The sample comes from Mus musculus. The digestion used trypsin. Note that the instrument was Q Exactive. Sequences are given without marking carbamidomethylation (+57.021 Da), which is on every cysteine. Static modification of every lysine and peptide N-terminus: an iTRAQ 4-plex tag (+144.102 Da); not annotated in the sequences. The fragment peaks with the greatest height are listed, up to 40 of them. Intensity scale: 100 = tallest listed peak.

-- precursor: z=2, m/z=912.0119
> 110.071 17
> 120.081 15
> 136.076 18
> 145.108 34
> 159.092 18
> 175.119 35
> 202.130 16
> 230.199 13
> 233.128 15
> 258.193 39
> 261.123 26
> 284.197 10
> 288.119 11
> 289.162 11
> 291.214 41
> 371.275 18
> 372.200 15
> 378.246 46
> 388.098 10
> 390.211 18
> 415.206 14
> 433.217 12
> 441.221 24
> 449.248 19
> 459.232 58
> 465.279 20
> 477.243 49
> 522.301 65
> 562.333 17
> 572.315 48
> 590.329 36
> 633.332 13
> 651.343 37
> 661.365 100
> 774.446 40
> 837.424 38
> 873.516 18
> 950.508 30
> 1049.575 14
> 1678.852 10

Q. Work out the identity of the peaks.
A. y1+ +K (291.214), y2+ +S (378.246), y3+ +S (465.279), y4+ +G (522.301), y5+ +E (651.343), y6+ +W (837.424), y7+ +L (950.508), y8+ +V (1049.575), b1+ +G (202.130), b2+ +S (289.162), b3+ +T (390.211), b4+ +S (477.243), b5+ +I (590.329), b6+ +A (661.365), b7+ +L (774.446), b8+ +V (873.516), y5-H2O+ (633.332), b3-H2O+ (372.200), b4-H2O+ (459.232), b5-H2O+ (572.315), a4+ (449.248), a5+ (562.333), int. ALV (284.197), imm. W (159.092), whole tag (145.108)

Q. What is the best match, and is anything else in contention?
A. GSTSIALVLWEGSSK [0.99]

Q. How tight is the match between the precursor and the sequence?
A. Since the calculated m/z is 912.0113, the error works out to +0.7 ppm.

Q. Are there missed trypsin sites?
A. None present.

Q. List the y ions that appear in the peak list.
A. y1, y2, y3, y4, y5, y6, y7 and y8.